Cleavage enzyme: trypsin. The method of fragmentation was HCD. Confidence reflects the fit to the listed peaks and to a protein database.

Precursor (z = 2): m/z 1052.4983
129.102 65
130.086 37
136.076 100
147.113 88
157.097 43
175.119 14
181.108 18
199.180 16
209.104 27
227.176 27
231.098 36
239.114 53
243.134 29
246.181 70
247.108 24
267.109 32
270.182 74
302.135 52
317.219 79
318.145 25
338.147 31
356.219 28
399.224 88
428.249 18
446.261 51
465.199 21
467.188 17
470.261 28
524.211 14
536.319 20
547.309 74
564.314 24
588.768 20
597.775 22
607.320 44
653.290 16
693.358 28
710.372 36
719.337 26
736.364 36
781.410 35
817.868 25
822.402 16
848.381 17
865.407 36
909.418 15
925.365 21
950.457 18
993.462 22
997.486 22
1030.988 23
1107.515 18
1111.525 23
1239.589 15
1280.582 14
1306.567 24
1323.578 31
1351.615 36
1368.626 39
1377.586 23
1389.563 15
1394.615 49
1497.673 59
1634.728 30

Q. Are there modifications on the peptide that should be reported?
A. Affirmative: carbamylation on the N-terminus.

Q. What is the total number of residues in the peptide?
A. A total of 18 residues.

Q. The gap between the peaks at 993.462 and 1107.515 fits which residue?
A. It works out to 114.053, which fits asparagine (N) (residue mass 114.043).

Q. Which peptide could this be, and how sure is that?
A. [Carbamyl]-LLEAHEEQNSEAYTEAVK
ID confidence: confident

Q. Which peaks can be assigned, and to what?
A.
a1	129.102
y1-NH3	130.086
imm(Y)	136.076
y1	147.113
b1	157.097
internal AH-CO	181.108
internal AH	209.104
internal TE	231.098
internal HE-CO	239.114
internal LE	243.134
y2	246.181
internal HE	267.109
b2	270.182
internal TEA	302.135
y3	317.219
internal EAH	338.147
b3	399.224
y4-H2O	428.249
y4	446.261
internal EAYT	465.199
internal EAHE	467.188
b4	470.261
internal HEEQ	524.211
y5	547.309
b10-H2O++	588.768
b10++	597.775
b5	607.320
b11-H2O++	653.290
y6	710.372
b6	736.364
y7	781.410
y14++	817.868
b7	865.407
b8	993.462
y9	997.486
b9	1107.515
y10	1111.525
y11	1239.589
b11-NH3	1306.567
b11	1323.578
y12	1368.626
b12-NH3	1377.586
b12	1394.615
y13	1497.673
y14	1634.728

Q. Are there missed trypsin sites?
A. Missed cleavages: none.

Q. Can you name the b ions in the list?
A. b1, b2, b3, b4, b5, b6, b7, b8, b9, b10, b11 and b12.